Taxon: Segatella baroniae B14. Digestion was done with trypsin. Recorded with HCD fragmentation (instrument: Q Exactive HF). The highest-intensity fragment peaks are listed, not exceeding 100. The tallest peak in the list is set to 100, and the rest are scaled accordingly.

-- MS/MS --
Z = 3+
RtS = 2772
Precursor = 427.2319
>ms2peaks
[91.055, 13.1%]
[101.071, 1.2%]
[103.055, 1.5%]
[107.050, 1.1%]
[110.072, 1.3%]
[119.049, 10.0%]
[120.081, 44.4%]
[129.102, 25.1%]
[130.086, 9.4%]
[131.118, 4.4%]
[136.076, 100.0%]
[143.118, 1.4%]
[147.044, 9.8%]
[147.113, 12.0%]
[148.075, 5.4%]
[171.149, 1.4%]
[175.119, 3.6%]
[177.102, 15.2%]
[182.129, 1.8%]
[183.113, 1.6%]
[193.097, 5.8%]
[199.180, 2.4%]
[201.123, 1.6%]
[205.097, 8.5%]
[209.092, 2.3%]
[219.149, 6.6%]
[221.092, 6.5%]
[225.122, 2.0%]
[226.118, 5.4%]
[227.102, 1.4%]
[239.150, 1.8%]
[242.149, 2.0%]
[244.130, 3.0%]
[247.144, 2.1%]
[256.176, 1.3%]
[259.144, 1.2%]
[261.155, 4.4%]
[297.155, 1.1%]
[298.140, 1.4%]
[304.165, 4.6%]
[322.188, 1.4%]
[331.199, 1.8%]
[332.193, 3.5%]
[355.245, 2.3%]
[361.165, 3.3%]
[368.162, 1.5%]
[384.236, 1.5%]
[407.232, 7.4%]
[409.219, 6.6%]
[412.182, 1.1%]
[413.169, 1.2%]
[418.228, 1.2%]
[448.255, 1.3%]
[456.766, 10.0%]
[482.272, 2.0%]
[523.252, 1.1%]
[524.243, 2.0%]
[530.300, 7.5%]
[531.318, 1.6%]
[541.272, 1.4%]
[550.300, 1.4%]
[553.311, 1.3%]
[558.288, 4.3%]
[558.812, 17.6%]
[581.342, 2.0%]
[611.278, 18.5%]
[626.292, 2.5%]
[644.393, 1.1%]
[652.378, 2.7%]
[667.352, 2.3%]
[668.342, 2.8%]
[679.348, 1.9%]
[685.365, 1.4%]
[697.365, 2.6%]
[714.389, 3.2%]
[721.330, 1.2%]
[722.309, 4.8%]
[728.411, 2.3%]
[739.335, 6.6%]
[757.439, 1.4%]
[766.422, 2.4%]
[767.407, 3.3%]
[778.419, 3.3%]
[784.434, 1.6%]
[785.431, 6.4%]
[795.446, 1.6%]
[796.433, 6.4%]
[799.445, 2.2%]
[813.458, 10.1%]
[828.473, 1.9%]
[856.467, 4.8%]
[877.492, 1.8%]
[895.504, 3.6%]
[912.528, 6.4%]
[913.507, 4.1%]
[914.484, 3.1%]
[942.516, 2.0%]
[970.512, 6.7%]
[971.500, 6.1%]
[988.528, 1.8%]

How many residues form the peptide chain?
11 residues.

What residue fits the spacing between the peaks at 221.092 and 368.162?
The spacing of 147.070 matches phenylalanine (F), whose residue mass is 147.068.

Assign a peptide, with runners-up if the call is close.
{"YGFVVRPEANK": 0.99}

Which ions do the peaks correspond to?
120.081 is immonium F; 129.102 is y(1)-18; 130.086 is y(1)-17; 136.076 is immonium Y; 147.113 is y(1); 177.102 is internal GF-28; 193.097 is a(2); 205.097 is internal GF; 209.092 is internal PE-18; 219.149 is internal FV-28; 221.092 is b(2); 227.102 is internal PE; 244.130 is y(2)-17; 247.144 is internal FV; 256.176 is internal VR; 261.155 is y(2); 298.140 is internal PEA; 304.165 is internal GFV; 332.193 is y(3); 355.245 is internal VVR; 368.162 is b(3); 407.232 is y(7)^2; 412.182 is internal PEAN; 448.255 is y(8)-17^2; 456.766 is y(8)^2; 482.272 is internal VRPE; 530.300 is y(9)^2; 550.300 is y(10)-17^2; 558.288 is y(5); 558.812 is y(10)^2; 697.365 is y(6)-17; 714.389 is y(6); 795.446 is y(7)-18; 796.433 is y(7)-17; 813.458 is y(7); 895.504 is y(8)-17; 912.528 is y(8)